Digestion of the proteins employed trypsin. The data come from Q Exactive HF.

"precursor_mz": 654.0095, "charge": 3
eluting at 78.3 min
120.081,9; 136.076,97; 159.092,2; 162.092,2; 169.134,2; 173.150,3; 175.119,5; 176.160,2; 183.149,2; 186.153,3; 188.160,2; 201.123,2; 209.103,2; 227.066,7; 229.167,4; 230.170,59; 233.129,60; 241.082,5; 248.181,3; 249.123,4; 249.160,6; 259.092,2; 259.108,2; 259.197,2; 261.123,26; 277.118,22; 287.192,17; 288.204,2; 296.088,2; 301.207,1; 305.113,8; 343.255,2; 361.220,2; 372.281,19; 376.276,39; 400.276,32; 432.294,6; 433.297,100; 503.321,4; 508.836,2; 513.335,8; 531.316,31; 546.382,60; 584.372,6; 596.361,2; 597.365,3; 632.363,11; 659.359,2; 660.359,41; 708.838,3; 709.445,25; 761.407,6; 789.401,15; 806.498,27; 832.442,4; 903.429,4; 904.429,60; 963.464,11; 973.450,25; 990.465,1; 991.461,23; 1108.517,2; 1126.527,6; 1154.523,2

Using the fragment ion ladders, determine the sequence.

Converting the precursor at m/z 654.0095 (3+) to neutral mass gives 1959.007 Da.

y ladder (C-terminus first), start = water + proton (19.018):
y1 376.276: +357.258 = K(+229.16)
y2 433.297: +57.021 = G
y3 546.382: +113.085 = L/I
y4 709.445: +163.063 = Y
y5 806.498: +97.053 = P
What is left from the last y ion to MH+: 1153.52 = residues not identified by this step

b ladder, read from the N-terminal end, beginning with a proton (1.007):
b1 287.192: +286.185 = G with the terminal +229.16
b2 400.276: +113.084 = L/I
b3 531.316: +131.040 = M
b4 660.359: +129.043 = E
b5 789.401: +129.042 = E
b6 904.429: +115.028 = D
b7 991.461: +87.032 = S
b8 1154.523: +163.062 = Y

The matched sequence, [+229.1629]-GIMEEDSYPYIGK[+229.1629], has a theoretical mass of 1959.007 Da. These steps cannot tell L from I.

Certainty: 0.99
Ion assignments: 136.076 -> imm Y; 230.170 -> intact tag; 233.129 -> YP-CO internal; 241.082 -> EE-H2O internal; 259.092 -> EE internal; 259.197 -> a1; 261.123 -> YP internal; 287.192 -> b1; 372.281 -> a2; 376.276 -> y1; 400.276 -> b2; 433.297 -> y2; 503.321 -> a3; 531.316 -> b3; 546.382 -> y3; 632.363 -> a4; 660.359 -> b4; 709.445 -> y4; 761.407 -> a5; 789.401 -> b5; 806.498 -> y5; 904.429 -> b6; 963.464 -> a7; 973.450 -> b7-H2O; 991.461 -> b7; 1126.527 -> a8; 1154.523 -> b8